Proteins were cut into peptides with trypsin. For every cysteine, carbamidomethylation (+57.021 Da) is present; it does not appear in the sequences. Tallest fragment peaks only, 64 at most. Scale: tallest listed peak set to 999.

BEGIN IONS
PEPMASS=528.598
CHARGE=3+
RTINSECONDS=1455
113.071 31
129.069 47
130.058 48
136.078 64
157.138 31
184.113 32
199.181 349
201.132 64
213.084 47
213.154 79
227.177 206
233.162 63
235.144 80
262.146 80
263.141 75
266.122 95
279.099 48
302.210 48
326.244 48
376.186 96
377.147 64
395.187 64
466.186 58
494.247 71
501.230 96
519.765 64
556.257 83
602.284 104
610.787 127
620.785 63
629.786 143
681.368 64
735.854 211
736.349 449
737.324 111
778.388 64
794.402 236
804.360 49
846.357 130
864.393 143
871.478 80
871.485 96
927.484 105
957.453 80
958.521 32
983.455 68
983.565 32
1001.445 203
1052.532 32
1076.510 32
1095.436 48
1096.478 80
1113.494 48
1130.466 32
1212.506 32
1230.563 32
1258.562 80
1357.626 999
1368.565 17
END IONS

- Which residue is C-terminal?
  K, lysine.

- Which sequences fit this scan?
  ILVEQHQSSWNDK (99%)

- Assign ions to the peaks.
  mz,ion
199.18,a2
227.18,b2
262.15,y2
326.24,b3
376.19,y3
501.23,y8 2+
556.26,y9-H2O 2+
620.79,y10-H2O 2+
629.79,y10 2+
735.85,y12 2+
864.39,y7
983.46,y8-H2O
1001.45,y8
1258.56,y10
1357.63,y11

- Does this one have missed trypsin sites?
  Count: 0.

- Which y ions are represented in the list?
  y2, y3, y7, y8, y10, y11 and y12.

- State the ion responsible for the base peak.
  m/z 1357.626 is assigned as y11, that is, the last 11 residues (VEQHQSSWNDK), charge 1+.